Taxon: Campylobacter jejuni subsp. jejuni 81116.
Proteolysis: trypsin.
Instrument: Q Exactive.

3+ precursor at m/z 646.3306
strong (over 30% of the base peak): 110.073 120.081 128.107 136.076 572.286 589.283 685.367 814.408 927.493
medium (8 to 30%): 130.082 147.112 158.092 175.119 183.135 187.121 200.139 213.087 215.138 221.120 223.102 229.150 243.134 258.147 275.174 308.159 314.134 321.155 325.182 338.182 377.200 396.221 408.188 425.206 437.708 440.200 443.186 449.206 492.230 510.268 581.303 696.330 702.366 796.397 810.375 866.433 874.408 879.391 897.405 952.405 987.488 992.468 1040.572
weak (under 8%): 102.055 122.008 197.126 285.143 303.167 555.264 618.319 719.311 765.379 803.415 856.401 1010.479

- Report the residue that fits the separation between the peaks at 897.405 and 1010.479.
  That is a gap of 113.074, so it matches leucine or isoleucine (L/I) (residue mass 113.084).

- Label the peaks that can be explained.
  y1 (175.12), y2 (338.18), y4 (572.29), y5 (685.37), y6 (814.41), y7 (927.49), y8 (1040.57), b3 (325.18), b4 (396.22), b5 (510.27), b6 (581.30), b7 (696.33), b8 (810.38), b9 (897.41), b10 (1010.48), y1-NH3 (158.09), y2-NH3 (321.16), y3-NH3 (408.19), y6-H2O (796.40), b3-NH3 (308.16), b9-H2O (879.39), b10-H2O (992.47), internal-IE-CO (215.14), internal-IE (243.13), imm E (102.06), imm F (120.08), imm Y (136.08)

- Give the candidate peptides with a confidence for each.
  NPIANADNSLIEIFSYR
Probability correct: 99%